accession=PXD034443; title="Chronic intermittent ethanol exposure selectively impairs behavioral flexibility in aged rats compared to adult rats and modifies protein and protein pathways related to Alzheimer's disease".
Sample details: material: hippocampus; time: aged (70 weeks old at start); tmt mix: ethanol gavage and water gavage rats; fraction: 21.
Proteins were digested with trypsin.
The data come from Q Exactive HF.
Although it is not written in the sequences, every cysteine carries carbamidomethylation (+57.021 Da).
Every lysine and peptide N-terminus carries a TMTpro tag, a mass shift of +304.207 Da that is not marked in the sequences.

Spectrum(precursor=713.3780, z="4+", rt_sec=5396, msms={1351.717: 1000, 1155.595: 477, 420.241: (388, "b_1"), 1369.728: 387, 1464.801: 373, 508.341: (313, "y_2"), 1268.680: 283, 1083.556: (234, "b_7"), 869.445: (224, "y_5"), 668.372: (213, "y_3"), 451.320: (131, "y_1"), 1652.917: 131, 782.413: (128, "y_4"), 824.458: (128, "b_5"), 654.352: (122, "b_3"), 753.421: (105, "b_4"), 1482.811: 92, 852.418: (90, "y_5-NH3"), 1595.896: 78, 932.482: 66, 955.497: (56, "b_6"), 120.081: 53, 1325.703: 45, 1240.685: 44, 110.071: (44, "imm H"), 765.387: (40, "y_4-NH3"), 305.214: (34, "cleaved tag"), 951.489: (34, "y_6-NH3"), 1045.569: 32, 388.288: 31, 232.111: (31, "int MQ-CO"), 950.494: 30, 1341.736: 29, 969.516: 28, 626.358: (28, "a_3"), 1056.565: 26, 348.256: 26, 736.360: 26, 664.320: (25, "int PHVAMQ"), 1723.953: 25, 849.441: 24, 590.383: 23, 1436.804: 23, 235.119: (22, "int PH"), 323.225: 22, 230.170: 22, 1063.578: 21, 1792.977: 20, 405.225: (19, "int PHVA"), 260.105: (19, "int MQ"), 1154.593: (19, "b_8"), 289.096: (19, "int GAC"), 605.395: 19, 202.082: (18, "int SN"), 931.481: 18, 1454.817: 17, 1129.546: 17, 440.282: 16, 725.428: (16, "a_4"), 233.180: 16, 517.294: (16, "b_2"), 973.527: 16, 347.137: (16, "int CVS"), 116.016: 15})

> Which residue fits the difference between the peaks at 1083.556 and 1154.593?
It works out to 71.037, which fits alanine (A) (residue mass 71.037).

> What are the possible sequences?
DPHVAMQALTLLGACVSNCGK, 99%

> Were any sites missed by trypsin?
Zero missed sites.

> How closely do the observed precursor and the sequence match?
Error -0.6 ppm vs. calculated m/z 713.3785.

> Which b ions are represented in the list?
b1, b2, b3, b4, b5, b6, b7 and b8.